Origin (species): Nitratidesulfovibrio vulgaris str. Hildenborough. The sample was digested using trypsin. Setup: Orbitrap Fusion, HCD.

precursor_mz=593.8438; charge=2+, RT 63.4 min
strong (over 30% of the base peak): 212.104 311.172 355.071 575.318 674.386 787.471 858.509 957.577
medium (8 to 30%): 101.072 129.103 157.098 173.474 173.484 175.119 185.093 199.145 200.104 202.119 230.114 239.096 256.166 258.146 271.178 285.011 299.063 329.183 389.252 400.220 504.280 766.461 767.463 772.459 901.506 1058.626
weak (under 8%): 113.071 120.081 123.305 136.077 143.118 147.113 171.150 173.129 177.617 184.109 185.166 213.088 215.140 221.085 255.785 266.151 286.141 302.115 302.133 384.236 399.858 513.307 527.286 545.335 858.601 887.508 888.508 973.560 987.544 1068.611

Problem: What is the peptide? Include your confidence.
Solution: (+57.02)-ATVALVADTLR
Conf.: fairly high, 90%

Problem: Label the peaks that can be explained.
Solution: a1 at 101.072, y1 at 175.119, a2 at 202.119, b2-H2O at 212.104, TL internal at 215.140, b2 at 230.114, y2-NH3 at 271.178, VAD internal at 286.141, b3-H2O at 311.172, b3 at 329.183, y3 at 389.252, b4 at 400.220, y4 at 504.280, b5 at 513.307, y5 at 575.318, y6 at 674.386, y7 at 787.471, y8 at 858.509, y9 at 957.577, y10 at 1058.626

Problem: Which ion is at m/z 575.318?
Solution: The peak at m/z 575.318 is y5: the last 5 residues (ADTLR), charge 1+.

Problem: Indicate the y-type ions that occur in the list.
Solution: y1, y3, y4, y5, y6, y7, y8, y9 and y10.

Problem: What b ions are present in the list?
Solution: b2, b3, b4 and b5.

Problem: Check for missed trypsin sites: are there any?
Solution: Zero missed sites.